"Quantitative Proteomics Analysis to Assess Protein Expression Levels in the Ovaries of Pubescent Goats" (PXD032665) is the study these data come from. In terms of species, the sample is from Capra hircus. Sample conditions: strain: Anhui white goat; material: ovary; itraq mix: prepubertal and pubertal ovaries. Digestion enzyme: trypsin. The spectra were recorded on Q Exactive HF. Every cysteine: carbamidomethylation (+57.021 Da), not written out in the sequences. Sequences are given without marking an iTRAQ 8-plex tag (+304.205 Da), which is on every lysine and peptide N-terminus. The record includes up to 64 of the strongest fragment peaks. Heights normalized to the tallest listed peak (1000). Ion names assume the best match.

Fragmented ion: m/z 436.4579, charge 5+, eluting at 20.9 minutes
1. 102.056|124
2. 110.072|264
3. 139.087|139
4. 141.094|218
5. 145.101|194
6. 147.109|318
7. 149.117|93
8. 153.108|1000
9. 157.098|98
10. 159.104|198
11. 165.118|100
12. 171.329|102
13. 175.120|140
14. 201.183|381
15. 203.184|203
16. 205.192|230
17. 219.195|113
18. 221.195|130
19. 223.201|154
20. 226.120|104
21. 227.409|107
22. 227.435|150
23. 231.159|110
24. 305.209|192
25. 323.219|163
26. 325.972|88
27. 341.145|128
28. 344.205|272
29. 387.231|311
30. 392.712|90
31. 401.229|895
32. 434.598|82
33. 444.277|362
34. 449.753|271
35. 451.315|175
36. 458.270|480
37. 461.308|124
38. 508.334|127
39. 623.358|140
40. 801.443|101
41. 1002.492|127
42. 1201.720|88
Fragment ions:
y1+ 451.315
y2+ 508.334
y3+ 623.358
b1+ 461.308
b1++ 231.159
b3++ 344.205
b4+ 801.443
b4++ 401.229
b5++ 449.753
b6+++ 444.277
b4-NH3++ 392.712
internal PEN 341.145
intact tag 305.209
Sequence: RPENPKPQDGK
Match confidence: 99%
Modifications: only the fixed ones
Elemental formula: C74[13C]21H160N27[15N]3O27
Error: -7.0 ppm
Share of listed intensity explained: 34%
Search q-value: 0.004